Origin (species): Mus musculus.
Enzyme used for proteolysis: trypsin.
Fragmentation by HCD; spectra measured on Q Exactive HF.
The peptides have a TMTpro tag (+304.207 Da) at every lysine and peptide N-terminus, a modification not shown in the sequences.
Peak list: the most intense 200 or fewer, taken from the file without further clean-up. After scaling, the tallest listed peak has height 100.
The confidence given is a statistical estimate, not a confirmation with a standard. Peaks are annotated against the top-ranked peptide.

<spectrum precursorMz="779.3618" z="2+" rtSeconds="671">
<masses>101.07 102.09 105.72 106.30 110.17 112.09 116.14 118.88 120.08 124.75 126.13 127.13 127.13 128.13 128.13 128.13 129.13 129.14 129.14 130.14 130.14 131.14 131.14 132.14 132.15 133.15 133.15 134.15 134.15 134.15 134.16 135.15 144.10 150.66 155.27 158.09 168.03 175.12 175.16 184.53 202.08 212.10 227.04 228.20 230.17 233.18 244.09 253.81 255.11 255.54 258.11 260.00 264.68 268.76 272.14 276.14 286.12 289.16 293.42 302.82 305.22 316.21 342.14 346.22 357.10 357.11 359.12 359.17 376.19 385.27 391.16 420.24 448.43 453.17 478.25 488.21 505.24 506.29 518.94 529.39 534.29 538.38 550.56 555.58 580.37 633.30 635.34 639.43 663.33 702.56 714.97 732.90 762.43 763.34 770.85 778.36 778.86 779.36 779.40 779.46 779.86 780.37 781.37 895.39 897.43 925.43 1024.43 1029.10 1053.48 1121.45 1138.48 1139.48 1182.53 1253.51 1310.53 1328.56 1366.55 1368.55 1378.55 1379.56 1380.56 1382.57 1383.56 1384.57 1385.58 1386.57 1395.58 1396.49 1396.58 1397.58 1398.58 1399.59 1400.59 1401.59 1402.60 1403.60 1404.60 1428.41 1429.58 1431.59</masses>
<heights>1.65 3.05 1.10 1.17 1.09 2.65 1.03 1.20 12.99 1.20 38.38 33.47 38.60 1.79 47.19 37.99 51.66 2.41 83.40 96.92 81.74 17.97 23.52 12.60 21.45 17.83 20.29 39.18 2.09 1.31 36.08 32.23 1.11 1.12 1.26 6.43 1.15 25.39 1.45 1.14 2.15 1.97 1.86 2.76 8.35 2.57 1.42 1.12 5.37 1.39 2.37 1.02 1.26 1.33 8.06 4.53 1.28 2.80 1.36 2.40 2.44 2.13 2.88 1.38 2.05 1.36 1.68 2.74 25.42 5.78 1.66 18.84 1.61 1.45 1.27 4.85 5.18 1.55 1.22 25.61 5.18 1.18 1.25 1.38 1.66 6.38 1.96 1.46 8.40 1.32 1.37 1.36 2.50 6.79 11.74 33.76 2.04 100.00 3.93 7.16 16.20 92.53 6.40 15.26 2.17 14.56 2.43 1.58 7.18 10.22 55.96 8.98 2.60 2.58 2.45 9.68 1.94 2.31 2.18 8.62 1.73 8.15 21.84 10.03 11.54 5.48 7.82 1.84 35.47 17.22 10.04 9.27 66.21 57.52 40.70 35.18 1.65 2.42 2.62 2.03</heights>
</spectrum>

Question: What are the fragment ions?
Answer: [(175.12, "y1"), (289.16, "y2"), (376.19, "y3"), (505.24, "y4"), (633.30, "y5"), (895.39, "y7"), (1024.43, "y8"), (1138.48, "y9"), (420.24, "b1"), (534.29, "b2"), (663.33, "b3"), (925.43, "b5"), (1053.48, "b6"), (1182.53, "b7"), (158.09, "y1-17"), (272.14, "y2-17"), (359.17, "y3-17"), (488.21, "y4-17"), (763.34, "y6-17"), (1121.45, "y9-17"), (506.29, "a2"), (635.34, "a3"), (897.43, "a5"), (770.85, "precursor-17^2"), (779.36, "precursor^2"), (202.08, "internal-SN"), (244.09, "internal-NE"), (258.11, "internal-QE"), (276.14, "internal-FQ"), (359.12, "internal-NED"), (391.16, "internal-DFQ"), (101.07, "imm(Q)"), (112.09, "imm(R-17)"), (120.08, "imm(F)"), (305.22, "intact tag"), (126.13, "tag reporter"), (127.13, "tag reporter"), (127.13, "tag reporter"), (128.13, "tag reporter"), (128.13, "tag reporter"), (128.13, "tag reporter"), (129.13, "tag reporter"), (129.14, "tag reporter"), (129.14, "tag reporter"), (130.14, "tag reporter"), (130.14, "tag reporter"), (131.14, "tag reporter"), (131.14, "tag reporter"), (132.14, "tag reporter"), (132.15, "tag reporter"), (133.15, "tag reporter"), (133.15, "tag reporter"), (134.15, "tag reporter"), (134.15, "tag reporter"), (134.15, "tag reporter"), (134.16, "tag reporter"), (135.15, "tag reporter"), (779.86, "precursor^2 M+1"), (1139.48, "y9 M+1")]

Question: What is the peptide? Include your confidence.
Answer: DNEDFQESNR - confident

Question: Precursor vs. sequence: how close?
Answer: The error is +4.0 ppm, given a calculated m/z of 779.3587.

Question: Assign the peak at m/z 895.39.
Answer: At m/z 895.39: y7, corresponding to the last 7 residues (DFQESNR), charge 1+.

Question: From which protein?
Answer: Ceruloplasmin (Cp, Q61147), residues 248 to 257.

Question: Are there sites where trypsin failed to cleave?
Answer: Zero.